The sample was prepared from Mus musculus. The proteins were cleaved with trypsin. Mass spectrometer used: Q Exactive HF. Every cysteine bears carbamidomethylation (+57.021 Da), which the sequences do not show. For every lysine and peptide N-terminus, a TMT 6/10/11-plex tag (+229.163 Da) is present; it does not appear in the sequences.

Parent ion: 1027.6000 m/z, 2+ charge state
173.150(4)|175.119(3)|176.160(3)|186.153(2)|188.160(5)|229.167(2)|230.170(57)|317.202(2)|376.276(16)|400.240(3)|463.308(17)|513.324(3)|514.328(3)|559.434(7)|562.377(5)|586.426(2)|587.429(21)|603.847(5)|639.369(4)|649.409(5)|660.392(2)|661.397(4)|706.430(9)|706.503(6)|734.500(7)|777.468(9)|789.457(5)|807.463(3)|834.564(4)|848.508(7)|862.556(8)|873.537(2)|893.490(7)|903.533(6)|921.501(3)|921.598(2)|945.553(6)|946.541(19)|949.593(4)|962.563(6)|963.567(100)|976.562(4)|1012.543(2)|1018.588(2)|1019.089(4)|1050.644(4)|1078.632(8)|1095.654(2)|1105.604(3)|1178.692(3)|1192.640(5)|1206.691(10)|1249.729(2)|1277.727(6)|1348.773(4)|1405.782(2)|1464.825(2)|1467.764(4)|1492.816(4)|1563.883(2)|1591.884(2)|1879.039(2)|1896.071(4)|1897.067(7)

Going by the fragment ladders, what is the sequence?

A precursor at m/z 1027.6000 with charge 2+ means a neutral mass of 2053.185 Da.

y series, reading in from the C-terminus, initial value water plus a proton (19.018):
y1 376.276: +357.258 = K(+229.16)
y2 463.308: +87.032 = S
y3 562.377: +99.069 = V
y4 649.409: +87.032 = S
y5 706.430: +57.021 = G
y6 777.468: +71.038 = A
y7 848.508: +71.040 = A
y8 976.562: +128.054 = Q
y9 1105.604: +129.042 = E
y10 1192.640: +87.036 = S
y12 1467.764: +275.124 = a mass that would fit F + Q
Remaining mass between the last y ion and MH+: 586.43 = K(+229.16) with the terminal +229.16

Beginning at a proton (1.007), read the b ions from the N-terminus:
b1 587.429: +586.422 = K(+229.16) with the terminal +229.16
b2 734.500: +147.071 = F
b3 862.556: +128.056 = Q
b4 949.593: +87.037 = S
b5 1078.632: +129.039 = E
b6 1206.691: +128.059 = Q
b7 1277.727: +71.036 = A
b8 1348.773: +71.046 = A
b9 1405.782: +57.009 = G
b10 1492.816: +87.034 = S
b11 1591.884: +99.068 = V
Interval from the last b ion to the full peptide (MH+ less H2O): 444.30 = a mass that would fit K(+229.16) + S

The peptide that matches is KFQSEQAAGSVSK, with a calculated mass of 2053.178 Da.

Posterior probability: 0.99
Peak identities:
m/z 376.276: y(1)
m/z 463.308: y(2)
m/z 562.377: y(3)
m/z 649.409: y(4)
m/z 706.430: y(5)
m/z 777.468: y(6)
m/z 848.508: y(7)
m/z 976.562: y(8)
m/z 1105.604: y(9)
m/z 1192.640: y(10)
m/z 1467.764: y(12)
m/z 587.429: b(1)
m/z 734.500: b(2)
m/z 862.556: b(3)
m/z 949.593: b(4)
m/z 1078.632: b(5)
m/z 1206.691: b(6)
m/z 603.847: b(6)^2
m/z 1277.727: b(7)
m/z 639.369: b(7)^2
m/z 1348.773: b(8)
m/z 1405.782: b(9)
m/z 1492.816: b(10)
m/z 1591.884: b(11)
m/z 559.434: a(1)
m/z 706.503: a(2)
m/z 834.564: a(3)
m/z 921.598: a(4)
m/z 1178.692: a(6)
m/z 1249.729: a(7)
m/z 1464.825: a(10)
m/z 1563.883: a(11)
m/z 1018.588: p-18^2
m/z 1019.089: p-17^2
m/z 230.170: whole tag